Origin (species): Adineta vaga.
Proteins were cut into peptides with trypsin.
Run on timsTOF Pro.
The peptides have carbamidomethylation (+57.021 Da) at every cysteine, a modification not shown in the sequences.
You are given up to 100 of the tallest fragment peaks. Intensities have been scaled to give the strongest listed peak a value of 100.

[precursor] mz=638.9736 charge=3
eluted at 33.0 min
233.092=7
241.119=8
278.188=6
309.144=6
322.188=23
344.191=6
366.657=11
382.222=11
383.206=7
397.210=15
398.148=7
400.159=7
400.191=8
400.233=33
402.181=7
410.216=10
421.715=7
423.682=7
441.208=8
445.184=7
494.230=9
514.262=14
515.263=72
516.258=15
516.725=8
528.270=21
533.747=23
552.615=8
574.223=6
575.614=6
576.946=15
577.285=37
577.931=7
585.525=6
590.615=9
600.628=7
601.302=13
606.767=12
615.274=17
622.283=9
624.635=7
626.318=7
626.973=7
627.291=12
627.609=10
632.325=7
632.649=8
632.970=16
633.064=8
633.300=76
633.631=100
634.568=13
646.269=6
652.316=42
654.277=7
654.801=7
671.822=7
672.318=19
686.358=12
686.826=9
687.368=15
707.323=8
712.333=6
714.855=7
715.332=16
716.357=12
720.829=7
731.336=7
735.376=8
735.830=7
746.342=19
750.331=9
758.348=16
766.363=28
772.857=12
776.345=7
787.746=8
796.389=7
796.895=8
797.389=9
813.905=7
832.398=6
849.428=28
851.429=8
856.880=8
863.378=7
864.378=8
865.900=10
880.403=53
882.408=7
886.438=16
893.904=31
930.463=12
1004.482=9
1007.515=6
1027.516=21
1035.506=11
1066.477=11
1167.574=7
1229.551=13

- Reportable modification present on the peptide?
  No modifications to list.

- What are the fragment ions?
  y3-H2O 382.222, y3-NH3 383.206, y3 400.233, internal GWNS 445.184, y4 515.263, y8 2+ 533.747, y9-NH3 2+ 606.767, y9 2+ 615.274, prec-H2O 3+ 632.970, prec-NH3 3+ 633.300, prec-NH3 3+ iso1 633.631, y5 652.316, y10 2+ 671.822, b6 686.358, y11 2+ 715.332, b12 2+ 758.348, y6 766.363, b7-NH3 832.398, b7 849.428, y13-NH3 2+ 856.880, y7-NH3 863.378, y7 880.403, y14 2+ 893.904, a8 1007.515, b8 1035.506, y8 1066.477, y9 1229.551

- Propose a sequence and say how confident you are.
  1. KGWNSLYWNNHDQPR (confidence 0.99)

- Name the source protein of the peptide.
  Glycosyl hydrolase family 13 catalytic domain-containing protein (EDS130_LOCUS17305, A0A814KB51, Adineta ricciae), residues 320 to 334 (not unique: other genes encoding it, 18).

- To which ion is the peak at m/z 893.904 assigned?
  At m/z 893.904 the ion is y14 2+, which denotes the last 14 residues (GWNSLYWNNHDQPR), charge 2+.